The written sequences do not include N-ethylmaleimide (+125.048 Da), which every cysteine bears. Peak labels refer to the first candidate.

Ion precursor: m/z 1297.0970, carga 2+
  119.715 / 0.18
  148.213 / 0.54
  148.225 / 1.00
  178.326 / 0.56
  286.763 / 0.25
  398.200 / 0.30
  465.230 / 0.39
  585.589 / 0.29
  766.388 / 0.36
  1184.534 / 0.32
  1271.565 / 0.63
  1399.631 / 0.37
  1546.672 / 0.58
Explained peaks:
465.230: y5
766.388: y8
1184.534: y12
1271.565: y13
1399.631: y14
1546.672: y15
398.200: b4-18
Match: LSQSISNM[Oxidation]GLFQSDSSESTLSSSGK (prob. 0.90)
Elemental formula: C105H173N29O45S | Calculated monoisotopic mass: 2592.1861 Da | Precursor mass error: -2.6 ppm | Share of listed intensity explained: 51% | Protein match: BY PROTMAP: gi|647396404|emb|CDR38565.1| RHTO0S03e10880g1_1 [Rhodosporidium toruloides] (FGENESH: predicted gene_17.97, A0A0K3CQW5) | Location: 25-49 | Organism: Rhodotorula toruloides

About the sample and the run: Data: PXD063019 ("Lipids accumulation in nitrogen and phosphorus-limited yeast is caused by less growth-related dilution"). Species listed for the study: Yarrowia lipolytica and Rhodotorula toruloides. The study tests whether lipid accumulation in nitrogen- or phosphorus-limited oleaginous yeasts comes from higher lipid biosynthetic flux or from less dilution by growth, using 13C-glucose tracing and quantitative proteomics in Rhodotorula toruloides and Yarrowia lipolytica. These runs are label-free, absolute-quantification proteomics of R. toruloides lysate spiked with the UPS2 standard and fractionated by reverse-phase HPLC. Recorded for this sample: strain: IFO0880; material: cells; method: label-free data-dependent acquisition, Orbitrap Fusion Lumos. Proteolysis: trypsin. MS2 fragmentation method: HCD.